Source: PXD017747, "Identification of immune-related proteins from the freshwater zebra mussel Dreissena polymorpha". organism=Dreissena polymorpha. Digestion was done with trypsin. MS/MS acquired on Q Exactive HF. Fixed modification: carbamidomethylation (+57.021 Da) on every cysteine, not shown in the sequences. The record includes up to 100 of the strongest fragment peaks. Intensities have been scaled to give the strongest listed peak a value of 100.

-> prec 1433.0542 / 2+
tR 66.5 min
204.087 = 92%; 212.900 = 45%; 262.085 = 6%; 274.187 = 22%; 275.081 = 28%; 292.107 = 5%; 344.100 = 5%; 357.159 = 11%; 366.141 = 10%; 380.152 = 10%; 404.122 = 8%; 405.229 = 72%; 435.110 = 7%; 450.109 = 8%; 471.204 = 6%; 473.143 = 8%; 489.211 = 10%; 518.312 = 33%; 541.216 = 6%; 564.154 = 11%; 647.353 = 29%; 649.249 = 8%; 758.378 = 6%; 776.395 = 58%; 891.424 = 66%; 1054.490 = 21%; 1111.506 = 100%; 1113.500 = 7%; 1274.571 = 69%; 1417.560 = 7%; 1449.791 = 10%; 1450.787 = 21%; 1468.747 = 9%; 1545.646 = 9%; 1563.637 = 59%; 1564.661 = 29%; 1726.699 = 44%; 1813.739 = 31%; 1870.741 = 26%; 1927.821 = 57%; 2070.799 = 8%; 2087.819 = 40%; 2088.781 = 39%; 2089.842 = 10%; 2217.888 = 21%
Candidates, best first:
#1 LTCNCECGGSYECYGYDEEIMVR, probability 99%
Calculated mass: 2864.0856 Da
Precursor error: +2.9 ppm
Matched intensity: 67%
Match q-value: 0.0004
Species: Dreissena polymorpha
Neutral mass: 2864.094 Da
Peak identities:
262.085  TC internal
274.187  y2
275.081  CN internal
357.159  b3-H2O
404.122  NCE internal
405.229  y3
435.110  CNC internal
450.109  CEC internal
471.204  b4-H2O
489.211  b4
518.312  y4
564.154  CNCE internal
647.353  y5
649.249  b5
758.378  y6-H2O
776.395  y6
891.424  y7
1054.490  y8
1111.506  y9
1274.571  y10
1417.560  y11-NH3
1545.646  y12-H2O
1563.637  y12
1726.699  y13
1813.739  y14
1870.741  y15
2070.799  y17-NH3
2087.819  y17